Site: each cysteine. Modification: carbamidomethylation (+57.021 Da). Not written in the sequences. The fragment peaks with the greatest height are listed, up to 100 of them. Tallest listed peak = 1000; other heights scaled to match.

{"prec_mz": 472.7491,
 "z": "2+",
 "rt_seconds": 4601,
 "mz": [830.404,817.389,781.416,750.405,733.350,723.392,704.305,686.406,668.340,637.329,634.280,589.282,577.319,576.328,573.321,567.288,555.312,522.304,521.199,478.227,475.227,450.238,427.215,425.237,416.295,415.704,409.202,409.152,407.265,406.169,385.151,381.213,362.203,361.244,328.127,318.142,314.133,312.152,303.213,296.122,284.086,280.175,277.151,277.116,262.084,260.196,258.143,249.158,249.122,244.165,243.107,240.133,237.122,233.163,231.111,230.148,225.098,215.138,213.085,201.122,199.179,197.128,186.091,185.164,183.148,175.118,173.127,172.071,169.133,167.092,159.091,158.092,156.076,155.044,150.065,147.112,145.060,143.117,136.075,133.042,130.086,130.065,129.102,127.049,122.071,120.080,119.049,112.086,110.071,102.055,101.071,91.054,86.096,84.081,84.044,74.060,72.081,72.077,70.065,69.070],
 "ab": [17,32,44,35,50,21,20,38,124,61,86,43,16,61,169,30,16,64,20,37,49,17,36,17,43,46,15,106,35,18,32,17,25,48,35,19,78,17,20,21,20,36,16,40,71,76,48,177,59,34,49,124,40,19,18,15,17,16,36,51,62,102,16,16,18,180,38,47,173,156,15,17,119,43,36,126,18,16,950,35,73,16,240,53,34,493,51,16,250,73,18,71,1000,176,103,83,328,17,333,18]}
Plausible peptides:
  YLTCFLK, 99%
Calculated monoisotopic mass: 943.4837 Da; Error: -0.1 ppm; Matched intensity: 46%; Cleavages seen: 6 of 6; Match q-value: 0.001; Order not fixed by the main ion series: none
Peaks accounted for:
147.11 → y1
260.20 → y2
407.27 → y3
567.29 → y4
668.34 → y5
781.42 → y6
277.15 → b2
129.10 → y1-H2O
130.09 → y1-NH3
249.16 → a2
409.15 → int(TCF)
74.06 → imm. T
84.08 → imm. K-NH3
86.10 → imm. L/I
120.08 → imm. F
133.04 → imm. C(cam)
136.08 → imm. Y

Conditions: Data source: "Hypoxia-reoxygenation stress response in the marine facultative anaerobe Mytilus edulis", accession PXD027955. The sample under study is from Mytilus edulis. Recorded for this sample: material: digestive gland mitochondria; extract: phosphoprotein enrichment; treatment: normoxic control. Proteolysis: trypsin. Mass spectrometer used: Q Exactive.